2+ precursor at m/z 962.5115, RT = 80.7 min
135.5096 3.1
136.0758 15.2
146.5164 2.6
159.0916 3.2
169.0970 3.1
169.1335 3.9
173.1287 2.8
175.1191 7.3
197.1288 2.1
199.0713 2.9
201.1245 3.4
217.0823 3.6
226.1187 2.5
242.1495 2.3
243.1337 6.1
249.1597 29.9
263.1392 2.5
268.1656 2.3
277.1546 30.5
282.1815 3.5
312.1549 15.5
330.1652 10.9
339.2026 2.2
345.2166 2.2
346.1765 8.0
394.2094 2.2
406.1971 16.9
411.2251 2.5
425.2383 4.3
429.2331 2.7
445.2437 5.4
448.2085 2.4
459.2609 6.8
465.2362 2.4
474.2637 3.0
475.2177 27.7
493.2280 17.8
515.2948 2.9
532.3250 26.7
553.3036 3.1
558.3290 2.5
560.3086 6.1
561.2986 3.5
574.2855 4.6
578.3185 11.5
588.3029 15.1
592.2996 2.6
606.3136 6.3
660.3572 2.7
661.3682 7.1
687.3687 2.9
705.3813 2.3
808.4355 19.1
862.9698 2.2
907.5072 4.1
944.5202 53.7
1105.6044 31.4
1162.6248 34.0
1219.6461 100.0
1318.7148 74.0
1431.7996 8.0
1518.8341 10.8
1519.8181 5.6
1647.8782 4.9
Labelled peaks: 175.1191 y1 | 532.3250 y4 | 661.3682 y5 | 808.4355 y6 | 907.5072 y7 | 1105.6044 y9 | 553.3036 y9++ | 1162.6248 y10 | 1219.6461 y11 | 1318.7148 y12 | 1431.7996 y13 | 1518.8341 y14 | 1647.8782 y15 | 277.1546 b2 | 406.1971 b3 | 493.2280 b4 | 606.3136 b5 | 705.3813 b6 | 515.2948 y4-NH3 | 475.2177 b4-H2O | 588.3029 b5-H2O | 687.3687 b6-H2O | 249.1597 a2 | 465.2362 a4 | 578.3185 a5 | 173.1287 int. SI-CO | 199.0713 int. ES-H2O | 201.1245 int. SI | 217.0823 int. ES | 243.1337 int. LE | 312.1549 int. LES-H2O | 330.1652 int. LES | 429.2331 int. ESIV | 445.2437 int. PTVF | 574.2855 int. PTVFE | 136.0758 Imm-Y
Match: YLESIVGGPTVFEPFLR
Estimated confidence: firm
Competing matches: none in contention
Calculated monoisotopic mass: 1923.0142 Da
Precursor error: -3.0 ppm
Share of listed intensity explained: 80%
Bonds covered: 12 of 16
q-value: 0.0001
Source protein: Peptidase M1 leukotriene A4 hydrolase/aminopeptidase C-terminal domain-containing protein (PSYICH_LOCUS8474, A0A9P0GG77)
Protein's organism: Psylliodes chrysocephalus
Neutral mass: 1923.008 Da

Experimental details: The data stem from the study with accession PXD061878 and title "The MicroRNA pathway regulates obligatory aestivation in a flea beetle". This one is from Psylliodes chrysocephalus. The sample: material: whole body, adult females (pool of 4). The sample was digested using trypsin. Data were collected with HCD fragmentation on Q Exactive.